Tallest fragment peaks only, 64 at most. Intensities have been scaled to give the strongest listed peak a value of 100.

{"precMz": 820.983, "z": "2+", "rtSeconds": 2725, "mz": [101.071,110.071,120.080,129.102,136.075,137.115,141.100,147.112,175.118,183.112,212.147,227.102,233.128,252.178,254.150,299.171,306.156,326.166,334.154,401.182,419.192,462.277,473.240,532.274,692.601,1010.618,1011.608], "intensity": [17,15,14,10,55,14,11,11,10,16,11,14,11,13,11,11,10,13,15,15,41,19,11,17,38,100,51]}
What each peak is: 252.178 -> y2 +PK(+8); 1010.618 -> y9; 419.192 -> b4; 532.274 -> b5 +L; 137.115 -> y1-H2O; 183.112 -> b2-H2O; 254.150 -> b3-H2O; 401.182 -> b4-H2O; 462.277 -> int PEVK(+8)
ID: LSAM(ox)LVPVTPEVK(+8)PK(+8)
Match confidence: moderate, 65%
Competing matches: none
Observed mass: 1639.951 Da

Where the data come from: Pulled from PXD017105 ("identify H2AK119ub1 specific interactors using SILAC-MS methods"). The sample analysed here came from Homo sapiens. Conditions of this sample: strain: HEK293T; material: nuclear extract pull-down; extract: mononucleosome pull-down, in-gel digest; bait: H2AK119ub1 mononucleosome and unmodified H2A mononucleosome mixed. Proteins were proteolysed with trypsin. The fragmentation method was HCD, and the measurements were made on Q Exactive.